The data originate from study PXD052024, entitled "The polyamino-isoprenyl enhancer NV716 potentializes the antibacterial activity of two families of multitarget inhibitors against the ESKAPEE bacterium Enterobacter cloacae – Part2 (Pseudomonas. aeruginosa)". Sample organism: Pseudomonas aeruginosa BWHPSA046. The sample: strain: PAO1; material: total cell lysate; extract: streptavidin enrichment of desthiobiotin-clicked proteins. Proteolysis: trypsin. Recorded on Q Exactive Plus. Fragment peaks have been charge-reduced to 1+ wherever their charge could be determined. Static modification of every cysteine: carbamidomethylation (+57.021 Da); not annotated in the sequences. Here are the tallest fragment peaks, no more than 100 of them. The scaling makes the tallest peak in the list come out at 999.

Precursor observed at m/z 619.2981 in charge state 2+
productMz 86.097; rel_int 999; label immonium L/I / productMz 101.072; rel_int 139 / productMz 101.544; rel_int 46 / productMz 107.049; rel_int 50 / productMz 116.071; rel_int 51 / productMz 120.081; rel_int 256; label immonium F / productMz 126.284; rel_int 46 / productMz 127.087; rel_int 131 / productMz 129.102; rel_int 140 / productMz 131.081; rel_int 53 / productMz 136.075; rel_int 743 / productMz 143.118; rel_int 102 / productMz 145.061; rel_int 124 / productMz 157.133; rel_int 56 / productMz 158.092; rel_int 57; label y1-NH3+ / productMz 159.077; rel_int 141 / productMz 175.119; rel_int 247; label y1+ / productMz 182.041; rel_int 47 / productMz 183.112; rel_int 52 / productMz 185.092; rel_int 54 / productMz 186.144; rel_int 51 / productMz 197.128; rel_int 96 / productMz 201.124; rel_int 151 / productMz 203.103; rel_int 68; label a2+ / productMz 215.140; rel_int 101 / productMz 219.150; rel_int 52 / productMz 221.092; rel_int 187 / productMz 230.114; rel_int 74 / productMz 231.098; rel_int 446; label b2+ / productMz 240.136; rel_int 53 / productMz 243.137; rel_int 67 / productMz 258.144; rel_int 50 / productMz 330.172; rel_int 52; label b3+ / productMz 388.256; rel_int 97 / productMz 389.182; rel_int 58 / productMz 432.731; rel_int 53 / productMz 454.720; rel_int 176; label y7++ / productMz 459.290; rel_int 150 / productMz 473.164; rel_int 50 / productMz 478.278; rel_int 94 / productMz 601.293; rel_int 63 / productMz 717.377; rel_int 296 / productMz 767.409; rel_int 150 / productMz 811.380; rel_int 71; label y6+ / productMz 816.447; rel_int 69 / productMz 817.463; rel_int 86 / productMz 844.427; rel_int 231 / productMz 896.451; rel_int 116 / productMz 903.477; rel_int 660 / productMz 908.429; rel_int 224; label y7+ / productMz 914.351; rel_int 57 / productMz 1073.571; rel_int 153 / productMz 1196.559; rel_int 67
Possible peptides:
1) TEVPFM[Oxidation]INDR (confidence 90%)
Elemental formula: C53H84N14O18S
Calculated monoisotopic mass: 1236.5809 Da
Explained intensity: 33%
Bonds covered: 4 of 9